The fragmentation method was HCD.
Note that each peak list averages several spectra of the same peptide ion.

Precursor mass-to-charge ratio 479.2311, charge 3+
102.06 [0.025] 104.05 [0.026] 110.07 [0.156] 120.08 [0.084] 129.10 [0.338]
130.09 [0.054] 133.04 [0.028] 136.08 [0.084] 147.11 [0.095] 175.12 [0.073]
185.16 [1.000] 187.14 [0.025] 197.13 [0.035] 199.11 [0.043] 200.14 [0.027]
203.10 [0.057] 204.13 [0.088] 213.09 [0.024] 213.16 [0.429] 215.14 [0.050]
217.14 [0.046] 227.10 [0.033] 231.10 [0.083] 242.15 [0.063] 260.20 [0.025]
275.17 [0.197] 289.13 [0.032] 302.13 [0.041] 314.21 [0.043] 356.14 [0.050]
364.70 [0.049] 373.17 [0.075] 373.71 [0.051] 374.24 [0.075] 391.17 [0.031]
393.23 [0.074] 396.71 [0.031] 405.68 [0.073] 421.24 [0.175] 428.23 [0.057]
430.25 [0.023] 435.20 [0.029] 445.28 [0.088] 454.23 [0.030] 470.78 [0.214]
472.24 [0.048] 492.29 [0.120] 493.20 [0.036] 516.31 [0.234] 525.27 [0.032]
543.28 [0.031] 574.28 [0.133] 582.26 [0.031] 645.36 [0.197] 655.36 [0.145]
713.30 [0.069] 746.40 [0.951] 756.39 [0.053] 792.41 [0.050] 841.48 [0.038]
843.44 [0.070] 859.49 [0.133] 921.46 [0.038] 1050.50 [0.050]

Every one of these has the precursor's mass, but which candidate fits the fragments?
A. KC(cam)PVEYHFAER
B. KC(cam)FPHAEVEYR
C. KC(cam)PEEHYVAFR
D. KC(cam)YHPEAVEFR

Final answer: C, KC(cam)PEEHYVAFR.

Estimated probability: 0.99
Interpreted peaks: 102.06 -> E immonium | 110.07 -> H immonium | 120.08 -> F immonium | 133.04 -> C(cam) immonium | 136.08 -> Y immonium | 175.12 -> y1 | 289.13 -> b2 | 391.17 -> b6(2+) | 393.23 -> y3 | 396.71 -> y6(2+) | 492.29 -> y4 | 574.28 -> y9(2+) | 655.36 -> y5 | 792.41 -> y6 | 921.46 -> y7 | 1050.50 -> y8